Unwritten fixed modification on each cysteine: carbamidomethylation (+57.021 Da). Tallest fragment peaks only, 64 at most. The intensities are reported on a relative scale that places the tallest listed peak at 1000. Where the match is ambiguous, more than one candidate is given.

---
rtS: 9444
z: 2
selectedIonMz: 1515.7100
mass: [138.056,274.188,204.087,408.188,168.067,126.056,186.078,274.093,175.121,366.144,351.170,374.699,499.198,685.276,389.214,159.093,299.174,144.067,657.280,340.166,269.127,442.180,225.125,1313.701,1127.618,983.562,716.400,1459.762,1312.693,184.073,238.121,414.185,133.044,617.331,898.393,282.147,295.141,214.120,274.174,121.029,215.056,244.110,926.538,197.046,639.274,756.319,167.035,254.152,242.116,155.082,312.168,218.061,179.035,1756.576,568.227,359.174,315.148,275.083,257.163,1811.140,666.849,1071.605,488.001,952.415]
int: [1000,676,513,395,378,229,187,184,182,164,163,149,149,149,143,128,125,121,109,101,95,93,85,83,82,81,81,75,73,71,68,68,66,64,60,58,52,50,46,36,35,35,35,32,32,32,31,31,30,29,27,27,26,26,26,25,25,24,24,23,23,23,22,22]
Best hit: [Acetyl]-QLGCGWAMSAPGNAQFGQGSGPIVLDDVR (90%)
PTMs: acetylation on the N-terminus; Molecular formula: C130H200N38O42S2; Calculated mass: 3029.4124 Da; Mass error: -2.3 ppm; Cleavages seen: 10 of 28; Taxon: Homo sapiens; Measured neutral mass: 3029.405 Da; Order taken from the database: Q1-Q15, G17-Q18, G19-S20, P22-I23, L25-D26
Ion assignments:
y1 175.121
y2 274.188
y3 389.214
y5 617.331
y6 716.400
y8 926.538
y9 983.562
y11 1127.618
y13 1312.693
y14 1459.762
y2-NH3 257.163
SGP internal 242.116
PGN internal 269.127
GCG internal 275.083
GWA internal 315.148
APGN internal 340.166
imm(C(cam)) 133.044
imm(W) 159.093
y13 iso1 1313.701

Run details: Material from Homo sapiens was analysed. Recorded for this sample: material: induced sputum supernatant. Protease for the digest: trypsin. For these spectra the fragmentation method was HCD.